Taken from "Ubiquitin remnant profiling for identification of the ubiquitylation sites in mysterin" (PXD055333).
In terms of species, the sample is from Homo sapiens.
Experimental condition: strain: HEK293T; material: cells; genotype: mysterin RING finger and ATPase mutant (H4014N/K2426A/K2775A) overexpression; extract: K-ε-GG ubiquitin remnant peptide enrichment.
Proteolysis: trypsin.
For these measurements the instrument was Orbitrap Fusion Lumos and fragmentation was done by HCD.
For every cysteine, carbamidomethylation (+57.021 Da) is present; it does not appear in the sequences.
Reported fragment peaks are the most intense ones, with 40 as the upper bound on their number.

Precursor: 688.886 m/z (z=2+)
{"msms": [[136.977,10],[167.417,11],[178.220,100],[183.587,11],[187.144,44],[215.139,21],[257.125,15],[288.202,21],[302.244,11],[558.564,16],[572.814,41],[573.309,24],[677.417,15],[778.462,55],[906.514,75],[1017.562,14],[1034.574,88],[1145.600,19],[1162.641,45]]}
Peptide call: TLQQQTFK[GG]IR
Chance of being right: 99%
Mods: a diglycine remnant of ubiquitin on K8; Calculated monoisotopic mass: 1375.7572 Da; Matched intensity: 75%; Bonds covered: 6 of 9; From protein: UV excision repair protein RAD23 homolog A (RAD23A, P54725); Position in protein: 9-18; Precursor neutral mass: 1375.757 Da
Assigned peaks: 1034.574 -> y7+ | 906.514 -> y6+ | 778.462 -> y5+ | 1162.641 -> y8+ | 187.144 -> a2+ | 572.814 -> y8-H2O++ | 573.309 -> y8-NH3++ | 215.139 -> b2+ | 288.202 -> y2+ | 1145.600 -> y8-NH3+ | 257.125 -> internal-QQ | 677.417 -> y4+ | 1017.562 -> y7-NH3+